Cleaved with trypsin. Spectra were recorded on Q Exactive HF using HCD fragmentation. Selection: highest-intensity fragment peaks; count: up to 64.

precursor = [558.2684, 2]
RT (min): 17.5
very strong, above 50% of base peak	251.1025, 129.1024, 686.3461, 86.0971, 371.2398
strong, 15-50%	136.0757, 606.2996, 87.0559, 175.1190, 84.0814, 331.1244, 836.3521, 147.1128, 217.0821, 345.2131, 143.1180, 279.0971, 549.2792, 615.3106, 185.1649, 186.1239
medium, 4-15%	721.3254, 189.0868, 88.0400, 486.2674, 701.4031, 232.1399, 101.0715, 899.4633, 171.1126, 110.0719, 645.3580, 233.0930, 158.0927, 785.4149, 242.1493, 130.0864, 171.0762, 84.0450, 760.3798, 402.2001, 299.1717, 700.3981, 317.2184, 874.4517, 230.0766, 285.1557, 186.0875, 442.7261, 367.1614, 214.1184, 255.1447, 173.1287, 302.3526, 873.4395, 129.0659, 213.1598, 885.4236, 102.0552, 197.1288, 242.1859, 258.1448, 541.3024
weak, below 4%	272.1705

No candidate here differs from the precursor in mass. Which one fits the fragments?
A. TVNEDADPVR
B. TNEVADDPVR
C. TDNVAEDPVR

C: TDNVAEDPVR.

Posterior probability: 99%
Peak identities:
ion	m/z
imm(E-H2O)	84.0450
imm(N)	87.0559
imm(D)	88.0400
imm(E)	102.0552
y1-NH3	158.0927
y1	175.1190
a2	189.0868
b2	217.0821
NVA internal	285.1557
b3	331.1244
y3	371.2398
y4	486.2674
y5	615.3106
y6	686.3461
y7	785.4149
y8	899.4633
Likely co-fragmented peptide: DYDDGPGYGR (2+, m/z 557.72): y2 232.1399, b2 279.0971, y5 549.2792, y6 606.2996, y7 721.3254, y8 836.3521